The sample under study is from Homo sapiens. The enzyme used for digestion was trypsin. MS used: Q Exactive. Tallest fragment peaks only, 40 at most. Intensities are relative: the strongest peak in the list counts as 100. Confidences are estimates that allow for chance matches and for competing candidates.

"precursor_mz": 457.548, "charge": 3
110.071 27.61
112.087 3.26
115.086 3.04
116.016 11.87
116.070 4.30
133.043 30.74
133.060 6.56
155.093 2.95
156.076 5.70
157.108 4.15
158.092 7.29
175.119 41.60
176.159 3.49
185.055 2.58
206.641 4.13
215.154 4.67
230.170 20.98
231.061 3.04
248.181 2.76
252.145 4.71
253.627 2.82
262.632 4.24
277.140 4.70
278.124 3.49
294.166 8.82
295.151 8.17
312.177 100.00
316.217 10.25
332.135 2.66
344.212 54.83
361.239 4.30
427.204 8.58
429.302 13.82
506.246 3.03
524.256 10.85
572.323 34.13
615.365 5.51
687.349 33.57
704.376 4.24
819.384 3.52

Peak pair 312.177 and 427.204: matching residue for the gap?
The peaks are 115.027 apart, matching asparagine (N) with deamidation with residue mass 115.027.

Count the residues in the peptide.
The peptide has 9 residues.

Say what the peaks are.
- imm(H), 110.071
- imm(R-NH3), 112.087
- imm(C(cam)), 133.043
- y1-H2O, 157.108
- y1-NH3, 158.092
- y1, 175.119
- whole tag, 230.170
- int DD, 231.061
- y4²⁺, 262.632
- y2-H2O, 294.166
- y2-NH3, 295.151
- y2, 312.177
- a1, 316.217
- b1, 344.212
- y3, 427.204
- a2, 429.302
- y4-H2O, 506.246
- y4, 524.256
- b3, 572.323
- b4, 687.349

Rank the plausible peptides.
  [+229.1629]-NIDDC[+57.0215]PN[+0.9840]HR | confident, 99%

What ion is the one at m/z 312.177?
That peak, m/z 312.177, is y2: the last 2 residues (HR), charge 1+.

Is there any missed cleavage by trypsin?
No, none.

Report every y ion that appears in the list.
y1, y2, y3 and y4.